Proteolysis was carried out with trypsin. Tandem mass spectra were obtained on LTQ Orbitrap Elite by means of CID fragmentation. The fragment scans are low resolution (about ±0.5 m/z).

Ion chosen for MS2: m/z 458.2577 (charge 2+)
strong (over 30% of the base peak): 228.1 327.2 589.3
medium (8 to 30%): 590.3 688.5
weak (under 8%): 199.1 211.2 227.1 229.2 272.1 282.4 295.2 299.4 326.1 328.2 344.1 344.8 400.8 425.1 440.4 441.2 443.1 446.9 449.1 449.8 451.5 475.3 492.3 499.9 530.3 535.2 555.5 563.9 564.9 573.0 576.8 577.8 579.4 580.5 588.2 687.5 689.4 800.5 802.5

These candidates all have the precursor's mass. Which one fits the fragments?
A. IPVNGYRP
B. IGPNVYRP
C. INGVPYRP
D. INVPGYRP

INVPGYRP, choice D.

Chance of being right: 0.99
Peak assignments: 228.1 [b(2)], 272.1 [y(2)], 299.4 [a(3)], 327.2 [b(3)], 344.8 [y(6)(2+)], 400.8 [b(7)(2+)], 492.3 [y(4)], 589.3 [y(5)], 590.3 [y(5) iso1], 688.5 [y(6)], 689.4 [y(6) iso1], 800.5 [b(7)]